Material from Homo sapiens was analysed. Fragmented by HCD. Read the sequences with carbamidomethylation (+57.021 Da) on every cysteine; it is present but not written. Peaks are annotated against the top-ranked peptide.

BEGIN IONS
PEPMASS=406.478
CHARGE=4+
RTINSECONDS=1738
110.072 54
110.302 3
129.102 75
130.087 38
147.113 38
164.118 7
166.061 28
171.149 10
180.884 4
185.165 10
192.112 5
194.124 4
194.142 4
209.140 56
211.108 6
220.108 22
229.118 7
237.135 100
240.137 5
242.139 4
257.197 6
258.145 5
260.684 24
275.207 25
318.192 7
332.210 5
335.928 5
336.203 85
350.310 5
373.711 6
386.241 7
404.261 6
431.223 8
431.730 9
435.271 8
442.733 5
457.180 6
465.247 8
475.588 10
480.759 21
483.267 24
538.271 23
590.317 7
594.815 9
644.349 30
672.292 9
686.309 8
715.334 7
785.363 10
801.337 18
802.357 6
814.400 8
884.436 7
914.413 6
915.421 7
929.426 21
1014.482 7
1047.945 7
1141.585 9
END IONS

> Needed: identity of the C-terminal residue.
That is lysine (K).

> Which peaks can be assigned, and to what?
110.072 immonium H, 129.102 y1-H2O, 130.087 y1-NH3, 147.113 y1, 171.149 a2, 209.140 VH-CO internal, 229.118 ID internal, 237.135 VH internal, 257.197 y2-H2O, 258.145 y4-H2O 2+, 275.207 y2, 318.192 b3-H2O, 336.203 b3, 373.711 y6 2+, 386.241 y3-H2O, 431.223 y7 2+, 435.271 b4, 465.247 HVID internal, 475.588 y12 3+, 480.759 y8 2+, 538.271 y9 2+, 590.317 y5, 594.815 y10 2+, 644.349 y11 2+

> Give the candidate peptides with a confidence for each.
{"VVHVIDVDRGEEKK": "99%"}

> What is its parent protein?
Aquaporin-4 (AQP4, P55087), residues 298 to 311.

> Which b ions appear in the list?
b3 and b4.

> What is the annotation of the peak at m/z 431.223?
The signal at m/z 431.223 corresponds to y7 2+, namely the last 7 residues (DRGEEKK), charge 2+.